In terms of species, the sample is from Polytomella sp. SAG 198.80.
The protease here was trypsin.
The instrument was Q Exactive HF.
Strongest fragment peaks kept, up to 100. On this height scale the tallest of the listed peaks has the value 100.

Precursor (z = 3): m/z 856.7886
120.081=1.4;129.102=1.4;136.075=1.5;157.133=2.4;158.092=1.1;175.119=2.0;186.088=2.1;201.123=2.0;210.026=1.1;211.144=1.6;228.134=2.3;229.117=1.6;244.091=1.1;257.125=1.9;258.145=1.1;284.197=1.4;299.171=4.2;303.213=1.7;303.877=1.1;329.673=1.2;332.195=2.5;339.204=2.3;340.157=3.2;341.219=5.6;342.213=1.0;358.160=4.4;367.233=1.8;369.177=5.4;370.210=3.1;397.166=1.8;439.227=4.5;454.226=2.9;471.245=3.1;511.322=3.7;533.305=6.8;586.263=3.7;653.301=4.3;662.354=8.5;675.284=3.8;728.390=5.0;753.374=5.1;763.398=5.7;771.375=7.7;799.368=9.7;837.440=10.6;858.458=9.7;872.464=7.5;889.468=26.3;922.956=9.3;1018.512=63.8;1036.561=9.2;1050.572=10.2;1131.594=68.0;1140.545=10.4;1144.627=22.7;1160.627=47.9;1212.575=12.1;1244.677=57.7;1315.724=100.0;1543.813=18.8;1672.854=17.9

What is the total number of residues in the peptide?
Length: 23 residues.

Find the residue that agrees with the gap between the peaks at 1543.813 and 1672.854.
The separation is 129.041, consistent with glutamate (E) at residue mass 129.043.

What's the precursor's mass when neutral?
By the relation M = (m/z − 1.00728) × 3, M is 2567.344 Da.

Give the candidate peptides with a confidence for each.
LANAQGDILEDIALIENLEETKR, probability 99%

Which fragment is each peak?
157.13 = a2+, 158.09 = y1-NH3+, 175.12 = y1+, 186.09 = AN internal, 201.12 = DI-CO internal, 228.13 = NL internal, 229.12 = DI internal, 244.09 = EN internal, 257.13 = ANA internal, 299.17 = b3+, 303.21 = y2+, 342.21 = a4+, 358.16 = LED internal, 370.21 = b4+, 471.25 = DILE internal, 533.31 = y4+, 653.30 = b7-NH3+, 662.35 = y5+, 872.46 = y7-NH3+, 889.47 = y7+, 1018.51 = y8+, 1131.59 = y9+, 1140.55 = b11+, 1244.68 = y10+, 1315.72 = y11+, 1543.81 = y13+, 1672.85 = y14+

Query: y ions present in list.
y1, y2, y4, y5, y7, y8, y9, y10, y11, y13 and y14.

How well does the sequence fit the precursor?
Error in ppm: -0.1 (calculated m/z 856.7887).

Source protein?
Uncharacterized protein (PPAR00522_LOCUS20518, A0A7S0YRN1, Polytomella parva), residues 1721 to 1743.

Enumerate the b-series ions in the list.
b3, b4 and b11.